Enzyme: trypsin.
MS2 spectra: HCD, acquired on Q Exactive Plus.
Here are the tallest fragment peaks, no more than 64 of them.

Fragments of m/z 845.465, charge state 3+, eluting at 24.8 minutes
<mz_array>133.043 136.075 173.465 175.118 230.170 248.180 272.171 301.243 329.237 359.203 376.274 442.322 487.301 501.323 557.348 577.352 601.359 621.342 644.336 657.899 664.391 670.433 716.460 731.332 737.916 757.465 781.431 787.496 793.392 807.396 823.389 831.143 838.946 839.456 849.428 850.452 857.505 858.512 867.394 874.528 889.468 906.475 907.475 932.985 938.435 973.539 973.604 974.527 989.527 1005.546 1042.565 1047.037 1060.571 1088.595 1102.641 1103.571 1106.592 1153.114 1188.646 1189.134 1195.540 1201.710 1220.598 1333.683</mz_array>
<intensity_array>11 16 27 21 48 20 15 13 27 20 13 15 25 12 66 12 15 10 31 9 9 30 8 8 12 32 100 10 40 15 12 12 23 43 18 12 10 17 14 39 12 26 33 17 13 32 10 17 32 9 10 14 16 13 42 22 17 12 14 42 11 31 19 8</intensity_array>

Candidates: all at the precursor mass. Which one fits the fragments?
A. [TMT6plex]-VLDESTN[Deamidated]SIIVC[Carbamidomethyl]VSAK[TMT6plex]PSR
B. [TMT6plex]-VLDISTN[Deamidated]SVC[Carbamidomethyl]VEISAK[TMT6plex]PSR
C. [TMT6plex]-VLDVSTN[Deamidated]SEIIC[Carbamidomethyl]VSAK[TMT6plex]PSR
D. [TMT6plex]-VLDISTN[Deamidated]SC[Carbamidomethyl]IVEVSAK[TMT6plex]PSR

D, [TMT6plex]-VLDISTN[Deamidated]SC[Carbamidomethyl]IVEVSAK[TMT6plex]PSR.

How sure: 99%
What each peak is:
- immonium C(cam), 133.04
- y_1, 175.12
- cleaved tag, 230.17
- a_1, 301.24
- b_1, 329.24
- y_3, 359.20
- b_2, 442.32
- y_7 2+, 487.30
- b_3, 557.35
- y_9 2+, 601.36
- y_10 2+, 657.90
- b_4, 670.43
- y_4, 716.46
- y_11 2+, 737.92
- b_5, 757.47
- y_12 2+, 781.43
- y_5, 787.50
- y_13 2+, 838.95
- precursor-H2O 3+, 839.46
- y_6-NH3, 857.51
- b_6, 858.51
- y_6, 874.53
- y_14 2+, 889.47
- y_15 2+, 932.99
- b_7, 973.54
- y_7, 973.60
- y_16 2+, 989.53
- b_8-H2O, 1042.57
- y_17 2+, 1047.04
- b_8, 1060.57
- b_16 2+, 1088.60
- y_8, 1102.64
- y_9, 1201.71
- b_9, 1220.60
- b_10, 1333.68